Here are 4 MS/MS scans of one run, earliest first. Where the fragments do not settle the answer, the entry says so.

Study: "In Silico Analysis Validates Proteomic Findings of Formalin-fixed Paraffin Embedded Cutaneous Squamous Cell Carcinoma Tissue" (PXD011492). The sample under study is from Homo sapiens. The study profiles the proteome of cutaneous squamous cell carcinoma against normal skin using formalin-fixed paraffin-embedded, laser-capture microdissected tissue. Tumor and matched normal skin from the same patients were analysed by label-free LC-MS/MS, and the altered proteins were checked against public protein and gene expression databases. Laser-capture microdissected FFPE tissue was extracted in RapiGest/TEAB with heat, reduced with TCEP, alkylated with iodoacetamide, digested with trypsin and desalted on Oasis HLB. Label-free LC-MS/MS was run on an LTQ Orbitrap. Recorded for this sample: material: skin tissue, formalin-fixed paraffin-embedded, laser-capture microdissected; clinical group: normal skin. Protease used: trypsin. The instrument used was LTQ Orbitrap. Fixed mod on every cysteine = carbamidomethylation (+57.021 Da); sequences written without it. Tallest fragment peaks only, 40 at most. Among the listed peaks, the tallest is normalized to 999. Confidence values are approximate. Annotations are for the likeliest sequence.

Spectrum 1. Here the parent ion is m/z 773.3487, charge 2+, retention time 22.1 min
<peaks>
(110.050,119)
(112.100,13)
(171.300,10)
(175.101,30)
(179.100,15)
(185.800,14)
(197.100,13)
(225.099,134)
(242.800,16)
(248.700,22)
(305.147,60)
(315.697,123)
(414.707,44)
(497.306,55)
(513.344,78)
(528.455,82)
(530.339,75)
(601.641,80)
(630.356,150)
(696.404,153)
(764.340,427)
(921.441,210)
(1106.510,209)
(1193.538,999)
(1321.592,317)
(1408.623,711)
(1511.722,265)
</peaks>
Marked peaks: y9 = 921.441; y11 = 1106.510; y12 = 1193.538; y13 = 1321.592; y14 = 1408.623; b2 = 225.099; a2 = 197.100; precursor-H2O²⁺ = 764.340
Ranked matches: {"HSQSGQGQSTQTGSR": 0.90}
Modified residues: none
Protein: Filaggrin-2 (FLG2, Q5D862)

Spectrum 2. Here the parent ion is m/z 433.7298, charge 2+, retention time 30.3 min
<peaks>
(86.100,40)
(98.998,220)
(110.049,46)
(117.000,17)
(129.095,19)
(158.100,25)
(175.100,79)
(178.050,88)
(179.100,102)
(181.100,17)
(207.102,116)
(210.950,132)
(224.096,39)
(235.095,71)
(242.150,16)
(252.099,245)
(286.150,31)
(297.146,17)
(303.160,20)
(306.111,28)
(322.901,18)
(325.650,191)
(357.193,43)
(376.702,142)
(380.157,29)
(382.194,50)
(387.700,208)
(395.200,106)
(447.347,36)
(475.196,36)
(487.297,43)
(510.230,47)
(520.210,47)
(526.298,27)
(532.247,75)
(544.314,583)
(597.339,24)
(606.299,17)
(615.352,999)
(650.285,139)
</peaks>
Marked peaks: y4 = 487.297; y5 = 544.314; y6 = 615.352; y6-H2O = 597.339
Ranked matches: {"HGGAGSPRK": 0.40, "something else": 0.60}

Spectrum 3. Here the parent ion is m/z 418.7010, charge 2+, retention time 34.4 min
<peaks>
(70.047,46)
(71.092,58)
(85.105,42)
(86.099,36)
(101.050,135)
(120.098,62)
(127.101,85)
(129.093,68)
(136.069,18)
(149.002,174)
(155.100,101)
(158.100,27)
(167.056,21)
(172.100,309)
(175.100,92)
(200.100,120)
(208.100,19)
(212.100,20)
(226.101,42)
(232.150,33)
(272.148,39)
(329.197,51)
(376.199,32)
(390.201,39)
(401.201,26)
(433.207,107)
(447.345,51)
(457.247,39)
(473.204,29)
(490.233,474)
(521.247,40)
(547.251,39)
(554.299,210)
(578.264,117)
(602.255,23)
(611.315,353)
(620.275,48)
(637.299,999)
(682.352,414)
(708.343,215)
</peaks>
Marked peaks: y5 = 637.299; y6 = 708.343; b2 = 200.100; y5-NH3 = 620.275
Ranked matches: {"QAHHTDK": 0.55, "something else": 0.45}

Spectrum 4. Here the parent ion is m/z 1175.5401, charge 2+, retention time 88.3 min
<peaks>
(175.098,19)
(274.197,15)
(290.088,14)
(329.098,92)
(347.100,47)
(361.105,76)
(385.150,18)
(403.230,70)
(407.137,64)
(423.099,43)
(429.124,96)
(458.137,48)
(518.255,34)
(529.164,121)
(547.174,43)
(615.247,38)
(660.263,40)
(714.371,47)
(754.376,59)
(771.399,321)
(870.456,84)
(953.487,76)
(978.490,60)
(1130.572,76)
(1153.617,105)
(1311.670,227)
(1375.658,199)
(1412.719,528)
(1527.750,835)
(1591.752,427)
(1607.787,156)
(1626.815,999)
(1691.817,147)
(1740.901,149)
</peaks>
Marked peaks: y3 = 403.230; y4 = 518.255; y6 = 714.371; y7 = 771.399; y8 = 870.456; y10 = 1130.572; y13 = 1375.658; y15 = 1591.752; b3 = 347.100; b5 = 547.174; b6 = 660.263; y7-NH3 = 754.376; y11-CH4SO = 1153.617; y15-CH4SO = 1527.750; y16-CH4SO = 1626.815; b4-H2O = 458.137; b5-H2O = 529.164
Ranked matches: {"EGCEAIVDTGTSLM[Oxidation]VGPVDEVR": 0.90}
Modified residues: oxidation on M14
Protein: Cathepsin D (CTSD, P07339)